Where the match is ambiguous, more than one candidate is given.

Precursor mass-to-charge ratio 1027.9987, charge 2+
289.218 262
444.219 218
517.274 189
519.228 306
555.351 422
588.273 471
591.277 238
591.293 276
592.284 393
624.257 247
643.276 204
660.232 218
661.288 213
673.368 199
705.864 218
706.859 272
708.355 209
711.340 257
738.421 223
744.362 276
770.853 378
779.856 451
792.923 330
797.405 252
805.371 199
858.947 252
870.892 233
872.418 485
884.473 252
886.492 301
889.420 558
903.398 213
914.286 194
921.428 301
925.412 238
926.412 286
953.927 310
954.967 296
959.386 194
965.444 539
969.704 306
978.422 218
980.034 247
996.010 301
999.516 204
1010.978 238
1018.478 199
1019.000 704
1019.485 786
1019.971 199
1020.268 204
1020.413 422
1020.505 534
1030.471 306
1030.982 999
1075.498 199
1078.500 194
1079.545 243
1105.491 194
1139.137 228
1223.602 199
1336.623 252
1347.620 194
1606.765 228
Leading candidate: none found

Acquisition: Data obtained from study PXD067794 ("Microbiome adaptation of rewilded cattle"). Material from Bos taurus was analysed. Sample details: material: feces; setting: rewilded free-ranging herd, forest and coastal foraging; extract: microbial cell protein, in-gel tryptic digest. Digestion enzyme: trypsin. Instrument of acquisition: timsTOF Pro.